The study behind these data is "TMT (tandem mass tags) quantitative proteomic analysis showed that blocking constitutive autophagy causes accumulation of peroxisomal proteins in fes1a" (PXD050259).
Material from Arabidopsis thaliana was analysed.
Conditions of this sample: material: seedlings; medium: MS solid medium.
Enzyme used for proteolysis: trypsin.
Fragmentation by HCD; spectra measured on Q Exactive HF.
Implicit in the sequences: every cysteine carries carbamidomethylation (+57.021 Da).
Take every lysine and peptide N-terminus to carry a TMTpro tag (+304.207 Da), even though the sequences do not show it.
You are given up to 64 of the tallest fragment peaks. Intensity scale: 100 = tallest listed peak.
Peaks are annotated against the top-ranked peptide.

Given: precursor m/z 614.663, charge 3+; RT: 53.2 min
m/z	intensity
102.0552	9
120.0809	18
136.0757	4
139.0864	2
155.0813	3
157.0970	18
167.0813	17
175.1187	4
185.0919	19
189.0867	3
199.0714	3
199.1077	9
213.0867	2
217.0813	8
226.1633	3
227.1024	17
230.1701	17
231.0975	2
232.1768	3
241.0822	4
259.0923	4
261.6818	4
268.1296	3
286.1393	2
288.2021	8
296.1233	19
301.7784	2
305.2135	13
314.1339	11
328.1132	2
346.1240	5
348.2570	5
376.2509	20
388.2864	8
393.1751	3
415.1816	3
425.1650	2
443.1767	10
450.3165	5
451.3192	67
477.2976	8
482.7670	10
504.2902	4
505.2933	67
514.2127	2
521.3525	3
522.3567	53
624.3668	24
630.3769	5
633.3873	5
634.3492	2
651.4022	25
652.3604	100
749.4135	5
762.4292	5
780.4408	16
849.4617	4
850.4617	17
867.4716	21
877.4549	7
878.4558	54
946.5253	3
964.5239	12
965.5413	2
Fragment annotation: 451.3192 y1; 226.1633 y1++; 522.3567 y2; 261.6818 y2++; 651.4022 y3; 780.4408 y4; 867.4716 y5; 964.5239 y6; 482.7670 y6++; 376.2509 b1; 505.2933 b2; 652.3604 b3; 749.4135 b4; 878.4558 b5; 633.3873 y3-H2O; 762.4292 y4-H2O; 849.4617 y5-H2O; 634.3492 b3-H2O; 348.2570 a1; 477.2976 a2; 624.3668 a3; 850.4617 a5; 157.0970 internal PS-CO; 167.0813 internal PS-H2O; 185.0919 internal PS; 189.0867 internal SE-CO; 199.0714 internal SE-H2O; 199.1077 internal PE-CO; 217.0813 internal SE; 227.1024 internal PE; 231.0975 internal EE-CO; 241.0822 internal EE-H2O; 259.0923 internal EE; 296.1233 internal EPS-H2O; 314.1339 internal EPS; 328.1132 internal SEE-H2O; 346.1240 internal SEE; 443.1767 internal EPSE; 514.2127 internal PSEEA; 102.0552 imm E; 120.0809 imm F; 305.2135 cleaved tag
Possible identities:
* AEFPEPSEEAK (secure, 99%)
Molecular formula: C70[13C]14H130N14[15N]4O27
Explained intensity: 88%
Cleavages seen: 10 of 10
Precursor neutral mass: 1840.967 Da